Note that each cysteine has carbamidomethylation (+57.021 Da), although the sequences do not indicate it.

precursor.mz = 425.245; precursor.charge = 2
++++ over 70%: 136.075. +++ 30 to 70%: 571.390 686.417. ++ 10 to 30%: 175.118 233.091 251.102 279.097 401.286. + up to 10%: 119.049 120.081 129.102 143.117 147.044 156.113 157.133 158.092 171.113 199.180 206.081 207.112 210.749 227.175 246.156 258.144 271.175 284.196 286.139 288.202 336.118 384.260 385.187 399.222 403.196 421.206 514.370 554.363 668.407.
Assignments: 175.12 (y1 +R), 288.20 (y2 +L), 401.29 (y3 +I), 514.37 (y4 +I), 571.39 (y5 +G), 686.42 (y6 +D), 279.10 (b2 +YD), 336.12 (b3 +G), 158.09 (y1-NH3), 271.18 (y2-NH3), 384.26 (y3-NH3), 554.36 (y5-NH3), 668.41 (y6-H2O), 251.10 (a2), 143.12 (internal GI-CO), 171.11 (internal GI), 199.18 (internal II-CO), 227.18 (internal II), 284.20 (internal GII), 286.14 (internal DGI), 399.22 (internal DGII), 136.08 (immonium Y)
Leading candidate: YDGIILR - almost certain
Modifications: none | Calculated monoisotopic mass: 848.4756 Da | Cleavages seen: 6 of 6 | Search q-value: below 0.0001 | Observed mass: 848.475 Da

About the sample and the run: Biological source: Actinia fragacea. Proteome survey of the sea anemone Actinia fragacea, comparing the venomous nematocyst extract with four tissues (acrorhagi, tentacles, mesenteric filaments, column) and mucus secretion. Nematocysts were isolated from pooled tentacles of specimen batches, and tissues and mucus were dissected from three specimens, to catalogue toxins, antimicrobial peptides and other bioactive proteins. Conditions of this sample: material: nematocysts; extract: SDT buffer protein extract, trypsin digest. Peptides were generated by digestion with trypsin. The instrument was Q Exactive HF.